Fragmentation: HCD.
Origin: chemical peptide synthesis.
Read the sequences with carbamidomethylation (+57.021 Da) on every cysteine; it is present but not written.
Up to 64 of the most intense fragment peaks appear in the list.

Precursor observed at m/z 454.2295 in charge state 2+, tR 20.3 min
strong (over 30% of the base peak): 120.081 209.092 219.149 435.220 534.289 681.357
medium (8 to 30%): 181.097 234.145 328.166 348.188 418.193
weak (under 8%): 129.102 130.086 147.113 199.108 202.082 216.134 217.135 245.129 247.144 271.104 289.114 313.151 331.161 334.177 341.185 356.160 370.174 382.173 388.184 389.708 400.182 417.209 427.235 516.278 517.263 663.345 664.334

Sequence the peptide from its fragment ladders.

The precursor ion (m/z 454.2295, charge 2+) has a neutral mass of 906.444 Da.

y series, reading in from the C-terminus, initial value water plus a proton (19.018):
y1 147.113: +128.095 = K
y2 234.145: +87.032 = S
y3 348.188: +114.043 = N
y4 435.220: +87.032 = S
y5 534.289: +99.069 = V
y6 681.357: +147.068 = F
Difference between MH+ and the last y ion: 226.09 = a gap that fits E + P (order open)

From these steps alone: <gap 226.09>FVSNSK.

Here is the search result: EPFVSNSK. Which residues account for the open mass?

Gap 226.09 -> EP (226.095)
The whole peptide comes to 906.445 Da, against 906.444 measured.

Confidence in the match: 99%
Explained peaks: y1 (147.11), y2 (234.15), y3 (348.19), y4 (435.22), y5 (534.29), y6 (681.36), y6(2+) (341.19), y7(2+) (389.71), y1-18 (129.10), y1-17 (130.09), y2-18 (216.13), y3-17 (331.16), y4-18 (417.21), y4-17 (418.19), y5-18 (516.28), y5-17 (517.26), y6-18 (663.35), y6-17 (664.33), b2-18 (209.09), b3-18 (356.16), a2 (199.11), internal-SN (202.08), internal-PF-28 (217.14), internal-FV-28 (219.15), internal-PF (245.13), internal-FV (247.14), internal-SNS-18 (271.10), internal-SNS (289.11), internal-FVS (334.18), internal-VSNS (388.18), imm F (120.08)